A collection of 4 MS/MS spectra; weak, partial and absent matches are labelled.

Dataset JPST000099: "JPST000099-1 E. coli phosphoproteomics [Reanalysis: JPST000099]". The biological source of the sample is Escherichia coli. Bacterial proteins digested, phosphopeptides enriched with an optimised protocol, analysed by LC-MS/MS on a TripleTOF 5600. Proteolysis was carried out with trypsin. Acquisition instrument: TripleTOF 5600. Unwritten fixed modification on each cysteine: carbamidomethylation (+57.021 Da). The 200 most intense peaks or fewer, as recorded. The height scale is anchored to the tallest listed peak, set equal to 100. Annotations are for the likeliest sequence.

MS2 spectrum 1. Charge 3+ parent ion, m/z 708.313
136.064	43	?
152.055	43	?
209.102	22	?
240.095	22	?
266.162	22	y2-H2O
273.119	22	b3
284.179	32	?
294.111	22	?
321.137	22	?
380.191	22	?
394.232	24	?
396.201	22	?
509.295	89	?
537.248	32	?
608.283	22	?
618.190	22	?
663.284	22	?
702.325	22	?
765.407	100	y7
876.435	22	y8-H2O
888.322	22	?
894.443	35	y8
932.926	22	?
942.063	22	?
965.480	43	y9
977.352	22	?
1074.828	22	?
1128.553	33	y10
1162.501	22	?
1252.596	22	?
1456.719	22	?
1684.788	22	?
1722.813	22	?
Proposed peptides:
- GSQQS[Phospho]VEQAYAEAGQPQHK	0.85
Modifications: phosphorylation on S5; Molecular formula: C85H132N27O35P; Calculated monoisotopic mass: 2121.9117 Da

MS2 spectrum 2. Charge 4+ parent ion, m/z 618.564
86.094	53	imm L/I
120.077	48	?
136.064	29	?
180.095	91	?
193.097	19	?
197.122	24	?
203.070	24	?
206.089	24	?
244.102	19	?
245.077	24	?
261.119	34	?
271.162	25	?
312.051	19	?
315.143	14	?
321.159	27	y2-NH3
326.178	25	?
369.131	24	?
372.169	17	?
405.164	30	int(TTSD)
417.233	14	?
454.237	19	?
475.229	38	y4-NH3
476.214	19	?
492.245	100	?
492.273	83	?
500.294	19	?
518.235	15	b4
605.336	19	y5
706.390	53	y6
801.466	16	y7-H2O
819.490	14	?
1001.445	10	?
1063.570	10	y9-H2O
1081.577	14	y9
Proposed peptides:
- LM[Oxidation]EQITTSDELIDFLTLPGYR	0.60

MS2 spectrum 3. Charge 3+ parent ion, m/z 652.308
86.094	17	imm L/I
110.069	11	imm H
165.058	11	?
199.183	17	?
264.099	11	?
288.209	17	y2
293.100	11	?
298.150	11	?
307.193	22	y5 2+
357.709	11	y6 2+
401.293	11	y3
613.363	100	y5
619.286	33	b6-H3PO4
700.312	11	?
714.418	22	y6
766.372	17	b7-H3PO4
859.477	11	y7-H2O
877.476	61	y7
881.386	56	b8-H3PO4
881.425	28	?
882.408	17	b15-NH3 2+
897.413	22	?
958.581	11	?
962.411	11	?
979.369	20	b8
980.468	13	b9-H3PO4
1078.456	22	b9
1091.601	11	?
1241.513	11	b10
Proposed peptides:
- T[Phospho]HNQGVFDVYTPDILR	0.90
Modifications: phosphorylation on T1; Molecular formula: C84H128N23O29P; Calculated monoisotopic mass: 1953.8986 Da

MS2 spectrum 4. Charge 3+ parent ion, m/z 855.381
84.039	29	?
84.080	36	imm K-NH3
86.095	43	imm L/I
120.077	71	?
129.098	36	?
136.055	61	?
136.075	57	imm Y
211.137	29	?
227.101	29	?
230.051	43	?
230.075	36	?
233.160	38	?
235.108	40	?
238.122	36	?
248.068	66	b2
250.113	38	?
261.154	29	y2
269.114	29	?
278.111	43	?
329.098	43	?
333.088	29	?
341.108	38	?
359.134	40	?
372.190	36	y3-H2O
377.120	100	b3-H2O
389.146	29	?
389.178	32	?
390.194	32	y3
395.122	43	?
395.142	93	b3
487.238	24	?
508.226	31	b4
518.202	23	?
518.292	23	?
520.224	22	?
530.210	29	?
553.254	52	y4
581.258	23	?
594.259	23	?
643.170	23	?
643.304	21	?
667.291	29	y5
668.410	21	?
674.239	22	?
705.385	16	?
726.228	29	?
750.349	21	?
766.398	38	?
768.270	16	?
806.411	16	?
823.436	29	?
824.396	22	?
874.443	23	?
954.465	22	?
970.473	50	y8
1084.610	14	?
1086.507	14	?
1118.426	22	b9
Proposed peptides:
- CSFIYTEGCDFTLFGVNYENK	0.90
Modifications: only the fixed ones; Molecular formula: C115H162N26O37S2; Calculated monoisotopic mass: 2563.1036 Da